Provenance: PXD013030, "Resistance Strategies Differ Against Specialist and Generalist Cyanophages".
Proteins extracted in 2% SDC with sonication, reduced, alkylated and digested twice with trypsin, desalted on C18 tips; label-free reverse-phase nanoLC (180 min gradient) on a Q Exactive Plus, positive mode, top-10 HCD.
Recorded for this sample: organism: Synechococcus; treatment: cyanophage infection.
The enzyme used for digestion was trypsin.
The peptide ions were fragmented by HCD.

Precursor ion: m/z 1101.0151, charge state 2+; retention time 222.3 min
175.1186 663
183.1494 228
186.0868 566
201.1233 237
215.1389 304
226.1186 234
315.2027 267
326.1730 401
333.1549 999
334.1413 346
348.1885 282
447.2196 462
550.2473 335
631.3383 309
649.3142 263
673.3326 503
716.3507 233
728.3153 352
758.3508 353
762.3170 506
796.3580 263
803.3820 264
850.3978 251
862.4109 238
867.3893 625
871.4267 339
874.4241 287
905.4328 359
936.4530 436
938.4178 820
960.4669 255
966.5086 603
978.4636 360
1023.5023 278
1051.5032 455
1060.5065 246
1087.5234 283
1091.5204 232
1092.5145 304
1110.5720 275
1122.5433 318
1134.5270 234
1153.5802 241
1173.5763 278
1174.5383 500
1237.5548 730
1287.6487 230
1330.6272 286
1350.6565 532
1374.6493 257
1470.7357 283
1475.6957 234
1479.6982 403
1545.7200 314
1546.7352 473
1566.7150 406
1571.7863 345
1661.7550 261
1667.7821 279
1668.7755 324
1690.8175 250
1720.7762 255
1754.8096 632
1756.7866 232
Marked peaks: y3 = 348.19, y5 = 550.25, y6 = 649.31, y7 = 796.36, y8 = 867.39, y9 = 938.42, y10 = 1051.50, y11 = 1122.54, y12 = 1237.55, y13 = 1350.66, y14 = 1479.70, y15 = 1566.72, y16 = 1667.78, y17 = 1754.81, b2 = 186.09, b3 = 333.15, b8 = 850.40, y9-CH4SO = 874.42, y12-CH4SO = 1173.58, y17-CH4SO = 1690.82, b10-H2O = 1060.51, prec-H2O^2 = 1091.52, internal-M[+15.9949]VS = 334.14, y16 isotope = 1668.78
Plausible peptides:
1) GQFISTSEIDALAAM[+15.9949]VSDSNK via the M+1 peak | 70%
2) GQ[+0.9840]FISTSEIDALAAM[+15.9949]VSDSNK | 5%
Deamidation and a 13C precursor both add about 1 Da.
Observed mass: 2200.016 Da (M+1 peak)